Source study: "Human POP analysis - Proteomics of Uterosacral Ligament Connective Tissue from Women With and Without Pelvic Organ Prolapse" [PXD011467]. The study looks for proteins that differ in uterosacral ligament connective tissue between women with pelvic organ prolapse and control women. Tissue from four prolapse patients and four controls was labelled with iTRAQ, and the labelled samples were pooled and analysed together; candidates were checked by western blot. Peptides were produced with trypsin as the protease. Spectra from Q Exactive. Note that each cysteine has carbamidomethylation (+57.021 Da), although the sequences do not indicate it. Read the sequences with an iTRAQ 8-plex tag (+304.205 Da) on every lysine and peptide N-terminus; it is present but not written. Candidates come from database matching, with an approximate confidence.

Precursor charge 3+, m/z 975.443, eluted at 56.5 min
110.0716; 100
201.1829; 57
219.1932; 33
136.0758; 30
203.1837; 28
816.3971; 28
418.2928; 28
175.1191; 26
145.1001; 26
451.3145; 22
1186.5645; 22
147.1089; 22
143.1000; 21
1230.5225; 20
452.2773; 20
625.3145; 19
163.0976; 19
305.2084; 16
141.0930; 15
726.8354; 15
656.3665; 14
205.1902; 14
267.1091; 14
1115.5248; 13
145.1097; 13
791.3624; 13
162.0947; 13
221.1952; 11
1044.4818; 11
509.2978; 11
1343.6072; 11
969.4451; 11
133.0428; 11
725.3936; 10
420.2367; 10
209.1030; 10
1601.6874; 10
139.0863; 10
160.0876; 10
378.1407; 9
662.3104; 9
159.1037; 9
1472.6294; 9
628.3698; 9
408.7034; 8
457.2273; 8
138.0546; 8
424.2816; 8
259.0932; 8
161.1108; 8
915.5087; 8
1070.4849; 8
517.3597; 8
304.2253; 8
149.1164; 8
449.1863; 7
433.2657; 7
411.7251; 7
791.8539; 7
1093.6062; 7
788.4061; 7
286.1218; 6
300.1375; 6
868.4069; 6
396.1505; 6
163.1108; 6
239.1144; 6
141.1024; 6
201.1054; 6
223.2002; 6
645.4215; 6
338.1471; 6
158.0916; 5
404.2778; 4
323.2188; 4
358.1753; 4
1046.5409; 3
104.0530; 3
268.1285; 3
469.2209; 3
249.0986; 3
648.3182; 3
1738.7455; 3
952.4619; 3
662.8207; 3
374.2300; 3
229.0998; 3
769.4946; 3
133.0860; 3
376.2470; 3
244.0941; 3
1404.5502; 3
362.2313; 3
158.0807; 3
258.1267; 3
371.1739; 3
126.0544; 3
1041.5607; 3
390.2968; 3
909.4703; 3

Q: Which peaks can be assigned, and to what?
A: y1 +R (175.1191), y3 +MY (469.2209), y5 +GV (625.3145), y7 +NE (868.4069), y8 +T (969.4451), y9 +T (1070.4849), y10 +C (1230.5225), y11 +I (1343.6072), y12 +E (1472.6294), y13 +E (1601.6874), y14 +H (1738.7455), b1 +F (452.2773), b2 +G (509.2978), b3 +F (656.3665), b4 +C (816.3971), b6 +PM (1044.4818), b7 +A (1115.5248), b8 +A (1186.5645), b9++ +H (662.3104), b10++ +E (726.8354), b11++ +E (791.3624), y1-NH3 (158.0916), a1 (424.2816), a3 (628.3698), a4 (788.4061), int(PMA) (300.1375), int(AHE) (338.1471), int(PMAA) (371.1739), int(HEE-H2O) (378.1407), int(HEE) (396.1505), Imm-M (104.0530), Imm-H (110.0716), Imm-C(cam) (133.0428), Imm-Y (136.0758)

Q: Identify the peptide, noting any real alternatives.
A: FGFCPMAAHEEICTTNEGVMYR
Certainty: 0.99

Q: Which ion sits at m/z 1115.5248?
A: m/z 1115.5248 corresponds to b7, i.e. the first 7 residues (FGFCPMA), charge 1+.

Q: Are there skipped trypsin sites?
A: Missed sites: 0.

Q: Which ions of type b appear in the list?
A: b1, b2, b3, b4, b6, b7, b8, b9, b10 and b11.

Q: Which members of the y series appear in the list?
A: y1, y3, y5, y7, y8, y9, y10, y11, y12, y13 and y14.